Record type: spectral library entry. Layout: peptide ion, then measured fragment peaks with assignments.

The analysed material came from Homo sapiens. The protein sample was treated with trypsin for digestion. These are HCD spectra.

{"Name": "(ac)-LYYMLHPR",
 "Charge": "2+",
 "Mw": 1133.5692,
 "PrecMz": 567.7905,
 "mz": [110.071, 111.292, 128.107, 133.007, 136.076, 147.249, 175.119, 196.967, 217.665, 245.080, 272.172, 294.952, 299.139, 317.754, 319.165, 327.134, 352.238, 408.711, 409.230, 436.839, 454.401, 464.957, 465.952, 482.227, 490.239, 522.314, 613.271, 653.356, 719.963, 816.415, 979.467],
 "intensity": [4, 3, 5, 3, 100, 3, 7, 4, 4, 4, 35, 8, 8, 4, 24, 5, 4, 7, 26, 5, 6, 41, 6, 25, 8, 40, 5, 51, 5, 57, 7],
 "ann": ["immonium H", "", "a1", "", "immonium Y", "", "y1", "", "", "", "y2", "", "int. YY-CO", "", "b2", "int. YY", "", "y6++", "y3", "", "", "", "", "b3", "y7++", "y4", "b4", "y5", "", "y6", "y7"]}
Match probability: 99%